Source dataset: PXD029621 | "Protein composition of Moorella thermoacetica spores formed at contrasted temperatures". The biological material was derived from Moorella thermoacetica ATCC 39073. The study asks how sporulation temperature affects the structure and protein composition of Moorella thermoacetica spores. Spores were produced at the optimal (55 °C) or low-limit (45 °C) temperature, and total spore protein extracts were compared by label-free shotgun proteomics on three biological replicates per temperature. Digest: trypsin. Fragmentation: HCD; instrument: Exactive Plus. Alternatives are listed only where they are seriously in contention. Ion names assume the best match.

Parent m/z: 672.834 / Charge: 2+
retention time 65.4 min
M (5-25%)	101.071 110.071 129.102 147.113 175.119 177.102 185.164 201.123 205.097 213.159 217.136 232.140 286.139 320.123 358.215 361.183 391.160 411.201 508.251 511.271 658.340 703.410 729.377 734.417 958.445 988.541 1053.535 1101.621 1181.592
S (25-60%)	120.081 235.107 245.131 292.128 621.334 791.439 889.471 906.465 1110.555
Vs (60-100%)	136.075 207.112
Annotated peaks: 175.119 y1 +R, 232.140 y2 +G, 361.183 y3 +E, 508.251 y4 +F, 621.334 y5 +I, 734.417 y6 +I, 791.439 y7 +G, 906.465 y8 +D, 1053.535 y9 +F, 1110.555 y10 +G, 1181.592 y11 +A, 235.107 b2 +YA, 292.128 b3 +G, 207.112 a2, 177.102 internal GF-CO, 205.097 internal GF, 286.139 internal DGI, 320.123 internal GFD, 391.160 internal AGFD, 120.081 Imm-F, 136.075 Imm-Y
Peptide call: YAGFDGIIFEGR (prob. 99%)
Elemental formula: C63H89N15O18; Matched intensity: 73%
Probably mixed in: QLASLADVYVNDAFGAAHR [z=3] - 511.271 y5, 658.340 y6, 729.377 y7, 958.445 y9